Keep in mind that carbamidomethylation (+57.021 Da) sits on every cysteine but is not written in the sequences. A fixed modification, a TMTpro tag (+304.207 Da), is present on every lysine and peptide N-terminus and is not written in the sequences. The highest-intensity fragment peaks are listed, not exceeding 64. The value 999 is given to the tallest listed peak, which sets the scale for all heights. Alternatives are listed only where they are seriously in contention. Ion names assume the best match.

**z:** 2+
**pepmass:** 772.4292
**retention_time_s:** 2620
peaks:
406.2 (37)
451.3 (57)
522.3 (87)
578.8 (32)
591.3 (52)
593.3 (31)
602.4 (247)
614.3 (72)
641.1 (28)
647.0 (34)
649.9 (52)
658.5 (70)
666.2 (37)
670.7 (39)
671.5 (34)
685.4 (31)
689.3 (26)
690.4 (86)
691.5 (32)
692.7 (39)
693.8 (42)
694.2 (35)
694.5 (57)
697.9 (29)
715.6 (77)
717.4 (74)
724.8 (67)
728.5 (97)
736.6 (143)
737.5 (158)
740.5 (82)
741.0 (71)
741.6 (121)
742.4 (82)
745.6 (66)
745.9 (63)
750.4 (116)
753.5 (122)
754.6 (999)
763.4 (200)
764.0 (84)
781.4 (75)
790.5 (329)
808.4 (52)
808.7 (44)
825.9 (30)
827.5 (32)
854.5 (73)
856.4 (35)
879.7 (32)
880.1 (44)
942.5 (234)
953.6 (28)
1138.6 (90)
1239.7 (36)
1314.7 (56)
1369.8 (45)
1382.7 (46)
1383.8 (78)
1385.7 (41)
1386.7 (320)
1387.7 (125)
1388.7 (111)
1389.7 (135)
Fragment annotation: 406.2: b1, 522.3: b7²⁺, 591.3: b3, 602.4: y6, 690.4: b4, 691.5: b4 iso1, 717.4: y7, 763.4: prec-H2O²⁺, 827.5: b5, 854.5: y8, 942.5: b6, 953.6: y9, 1138.6: y11, 1369.8: b11
Peptide call: TGQVHDTLAAAR, very strong
Modifications: only the fixed ones | Molecular formula: C59[13C]7H111N19[15N]2O21 | Calculated mass: 1542.8439 Da | Precursor error: -0.0 ppm | Taxon: Streptomyces formicae | Precursor neutral mass: 1542.844 Da | Residues the ladder does not order: G2-Q3, L8-A11

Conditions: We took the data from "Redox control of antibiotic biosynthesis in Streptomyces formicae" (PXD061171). Taxon: Streptomyces formicae. Conditions of this sample: material: whole-cell biomass; medium: SFM agar; time: 5 days growth. Proteolytic enzyme: trypsin. Mass spectrometer Orbitrap Eclipse, fragmentation CID. Expect fragment mass errors of up to 0.5 m/z.